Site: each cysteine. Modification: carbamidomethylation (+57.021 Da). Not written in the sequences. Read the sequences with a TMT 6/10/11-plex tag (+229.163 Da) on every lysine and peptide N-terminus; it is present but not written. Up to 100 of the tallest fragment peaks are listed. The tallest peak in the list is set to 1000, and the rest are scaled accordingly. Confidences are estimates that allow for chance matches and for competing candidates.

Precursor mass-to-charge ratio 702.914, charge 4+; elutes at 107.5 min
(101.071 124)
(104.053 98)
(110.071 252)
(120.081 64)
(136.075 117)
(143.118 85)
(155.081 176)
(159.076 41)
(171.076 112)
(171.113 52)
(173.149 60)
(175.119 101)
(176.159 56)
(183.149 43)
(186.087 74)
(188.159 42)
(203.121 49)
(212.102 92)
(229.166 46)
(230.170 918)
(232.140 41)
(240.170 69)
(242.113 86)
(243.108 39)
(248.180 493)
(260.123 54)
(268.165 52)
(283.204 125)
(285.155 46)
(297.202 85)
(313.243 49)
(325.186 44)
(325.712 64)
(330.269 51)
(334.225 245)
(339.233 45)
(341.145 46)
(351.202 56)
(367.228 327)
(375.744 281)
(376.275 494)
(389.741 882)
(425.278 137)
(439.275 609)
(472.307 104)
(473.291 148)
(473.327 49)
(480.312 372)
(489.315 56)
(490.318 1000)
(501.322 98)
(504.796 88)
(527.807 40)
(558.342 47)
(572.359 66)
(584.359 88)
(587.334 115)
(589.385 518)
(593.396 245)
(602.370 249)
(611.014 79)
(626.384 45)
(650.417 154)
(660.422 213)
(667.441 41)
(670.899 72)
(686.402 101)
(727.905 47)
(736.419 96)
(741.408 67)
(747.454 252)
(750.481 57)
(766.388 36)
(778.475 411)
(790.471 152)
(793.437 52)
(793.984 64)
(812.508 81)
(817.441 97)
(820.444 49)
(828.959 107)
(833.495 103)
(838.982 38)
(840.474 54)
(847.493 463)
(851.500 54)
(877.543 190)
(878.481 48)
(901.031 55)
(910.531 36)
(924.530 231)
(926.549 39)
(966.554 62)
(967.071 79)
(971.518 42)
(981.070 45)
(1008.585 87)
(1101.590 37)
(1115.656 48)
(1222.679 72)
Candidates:
  HLIGQVMVDKNPGITSAVNK (prob. 0.99)
PTMs: only the fixed ones
Chemical formula: C116[13C]12H217N30[15N]3O34S
Theoretical neutral mass: 2807.6300 Da
Share of listed intensity explained: 70%
Cleavages seen: 18 of 19
From protein: tRNA (guanine(37)-N(1))-methyltransferase (Trmt5, Q9D0C4)
Protein positions: 213-232
Species: Mus musculus
Order not fixed by the main ion series: P12-G13
Labelled peaks: 490.32 [y2], 230.17 [cleaved tag], 389.74 [b5 2+], 439.28 [b6 2+], 589.39 [y3], 376.28 [y1], 847.49 [b11 2+], 778.48 [b5], 480.31 [b2], 367.23 [b1], 110.07 [H immonium], 747.45 [y5], 593.40 [b3], 924.53 [b13 2+], 660.42 [y4], 877.54 [b6], 155.08 [internal-PG], 650.42 [b4], 790.47 [b10 2+], 473.29 [y2-NH3], 101.07 [Q immonium], 587.33 [internal-DKN], 472.31 [y2-H2O], 686.40 [internal-VDKN], 104.05 [M immonium], 212.10 [internal-NP], 504.80 [b7 2+], 1008.59 [b7], 242.11 [internal-TSA-H2O], 297.20 [b3 2+], 143.12 [internal-IG-CO], 186.09 [internal-GQ], 1222.68 [b9], 572.36 [y3-NH3], 325.71 [b4 2+], 793.98 [y11 2+], 966.55 [y14 2+], 750.48 [a5], 901.03 [y13 2+], 851.50 [y12 2+], 260.12 [internal-TSA], 171.11 [internal-IG], 268.17 [internal-PGI], 1115.66 [y9], 285.16 [internal-GQV], 626.38 [internal-KNPG], 339.23 [a1], 981.07 [b14 2+], 159.08 [internal-SA], 838.98 [b11-NH3 2+]

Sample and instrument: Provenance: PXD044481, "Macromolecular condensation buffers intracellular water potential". The analysed material came from Mus musculus. Conditions of this sample: material: primary lung fibroblasts; tmt channels: control, hypoosmotic, hyperosmotic, low temperature, high temperature (duplicates) mixed in one run. The peptides come from proteins digested with trypsin. Instrument: Q Exactive (fragmentation by HCD).